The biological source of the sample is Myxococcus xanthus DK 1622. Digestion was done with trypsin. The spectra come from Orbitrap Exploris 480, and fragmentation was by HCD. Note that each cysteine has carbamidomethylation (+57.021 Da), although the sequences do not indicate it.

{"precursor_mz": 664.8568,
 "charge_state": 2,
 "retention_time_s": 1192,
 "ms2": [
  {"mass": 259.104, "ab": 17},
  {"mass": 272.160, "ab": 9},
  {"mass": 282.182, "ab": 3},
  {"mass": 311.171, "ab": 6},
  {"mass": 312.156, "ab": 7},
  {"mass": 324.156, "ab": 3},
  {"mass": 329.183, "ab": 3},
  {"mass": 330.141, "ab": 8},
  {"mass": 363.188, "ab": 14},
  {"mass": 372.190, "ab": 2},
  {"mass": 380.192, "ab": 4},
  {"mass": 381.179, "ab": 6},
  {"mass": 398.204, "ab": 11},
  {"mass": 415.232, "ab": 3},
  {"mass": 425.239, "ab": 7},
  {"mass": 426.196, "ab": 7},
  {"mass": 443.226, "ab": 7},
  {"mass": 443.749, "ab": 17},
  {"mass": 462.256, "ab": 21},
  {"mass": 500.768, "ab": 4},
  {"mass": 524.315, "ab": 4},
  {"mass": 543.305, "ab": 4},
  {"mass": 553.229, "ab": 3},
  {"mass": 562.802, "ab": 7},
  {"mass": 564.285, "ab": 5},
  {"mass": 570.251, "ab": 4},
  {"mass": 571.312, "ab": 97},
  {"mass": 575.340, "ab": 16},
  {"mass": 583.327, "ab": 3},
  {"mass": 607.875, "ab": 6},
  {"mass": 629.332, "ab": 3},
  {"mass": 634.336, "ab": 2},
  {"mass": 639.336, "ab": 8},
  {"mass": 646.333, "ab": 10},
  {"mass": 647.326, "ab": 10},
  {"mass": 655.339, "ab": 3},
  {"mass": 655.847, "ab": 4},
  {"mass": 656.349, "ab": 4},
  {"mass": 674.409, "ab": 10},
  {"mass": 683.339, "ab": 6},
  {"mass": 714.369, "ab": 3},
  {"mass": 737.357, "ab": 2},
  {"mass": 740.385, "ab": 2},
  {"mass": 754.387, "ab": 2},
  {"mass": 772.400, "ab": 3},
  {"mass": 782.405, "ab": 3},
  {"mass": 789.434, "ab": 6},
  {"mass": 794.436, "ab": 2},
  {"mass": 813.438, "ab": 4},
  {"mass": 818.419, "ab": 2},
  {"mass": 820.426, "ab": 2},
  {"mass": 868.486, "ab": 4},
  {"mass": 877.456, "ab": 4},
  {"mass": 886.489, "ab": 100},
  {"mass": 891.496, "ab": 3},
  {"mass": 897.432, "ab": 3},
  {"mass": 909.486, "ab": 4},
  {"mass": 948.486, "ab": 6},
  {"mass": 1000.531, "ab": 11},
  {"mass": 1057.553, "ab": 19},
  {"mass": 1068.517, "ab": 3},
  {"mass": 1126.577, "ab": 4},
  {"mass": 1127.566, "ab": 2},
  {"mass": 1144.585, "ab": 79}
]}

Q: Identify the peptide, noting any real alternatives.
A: AISGNPDVIVDTK
Confidence: confident

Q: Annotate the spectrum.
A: 259.104 [SGN internal] | 272.160 [b3] | 311.171 [b4-H2O] | 312.156 [PDV internal] | 329.183 [b4] | 363.188 [y3] | 372.190 [ISGN internal] | 415.232 [a5] | 425.239 [PDVI internal] | 426.196 [b5-NH3] | 443.226 [b5] | 443.749 [y8++] | 462.256 [y4] | 500.768 [y9++] | 564.285 [y11-NH3++] | 575.340 [y5] | 629.332 [y12++] | 639.336 [PDVIVD internal] | 655.847 [precursor-H2O++] | 656.349 [precursor-NH3++] | 674.409 [y6] | 789.434 [y7] | 868.486 [y8-H2O] | 886.489 [y8] | 1000.531 [y9] | 1057.553 [y10] | 1126.577 [y11-H2O] | 1127.566 [y11-NH3] | 1144.585 [y11]

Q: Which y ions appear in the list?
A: y3, y4, y5, y6, y7, y8, y9, y10, y11 and y12.

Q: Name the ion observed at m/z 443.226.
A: The peak at m/z 443.226 is the ion b5, which here means the first 5 residues (AISGN), charge 1+.

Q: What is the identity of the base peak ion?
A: The ion y8 gives the peak at m/z 886.489; it corresponds to the last 8 residues (PDVIVDTK), charge 1+.

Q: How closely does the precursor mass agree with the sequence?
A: Against the calculated m/z of 664.8564, the error is +0.5 ppm.